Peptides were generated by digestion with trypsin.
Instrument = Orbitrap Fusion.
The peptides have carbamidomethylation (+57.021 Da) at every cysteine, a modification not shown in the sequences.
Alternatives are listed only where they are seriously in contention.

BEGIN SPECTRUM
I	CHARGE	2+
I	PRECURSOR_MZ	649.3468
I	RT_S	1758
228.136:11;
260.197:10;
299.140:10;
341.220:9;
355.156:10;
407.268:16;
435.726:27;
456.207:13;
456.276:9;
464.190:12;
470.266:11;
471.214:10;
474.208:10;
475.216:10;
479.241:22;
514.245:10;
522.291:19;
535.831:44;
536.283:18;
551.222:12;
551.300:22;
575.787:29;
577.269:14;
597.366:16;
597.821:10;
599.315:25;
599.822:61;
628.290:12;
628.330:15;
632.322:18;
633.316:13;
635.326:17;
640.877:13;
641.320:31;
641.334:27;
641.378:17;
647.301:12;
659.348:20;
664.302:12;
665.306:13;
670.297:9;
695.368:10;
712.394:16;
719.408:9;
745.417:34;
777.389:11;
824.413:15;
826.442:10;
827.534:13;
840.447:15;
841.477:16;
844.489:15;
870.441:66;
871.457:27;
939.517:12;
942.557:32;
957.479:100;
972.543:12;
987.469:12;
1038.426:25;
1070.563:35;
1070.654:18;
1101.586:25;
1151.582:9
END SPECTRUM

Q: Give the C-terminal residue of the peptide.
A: Lysine [K].

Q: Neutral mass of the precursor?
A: Computed: 1296.679 Da. Method: (m/z − 1.00728) × 2.

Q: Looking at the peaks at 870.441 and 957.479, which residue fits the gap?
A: They sit 87.038 apart, and that matches serine (S) (residue mass 87.032).

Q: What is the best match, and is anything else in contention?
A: NLLSPNHDIFK (0.85); or NLLSPNHDLFK (0.15)
I/L variants: identical fragment masses.

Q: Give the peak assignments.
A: 407.268 y(3), 522.291 y(4), 659.348 y(5), 870.441 y(7), 435.726 y(7)^2+, 957.479 y(8), 479.241 y(8)^2+, 1070.563 y(9), 228.136 b(2), 341.220 b(3), 1151.582 b(10), 641.334 y(5)-18, 464.190 int(PNHD), 577.269 int(PNHDI)

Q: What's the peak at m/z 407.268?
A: mz=407.268; ion=y(3); description=the last 3 residues (IFK), charge 1+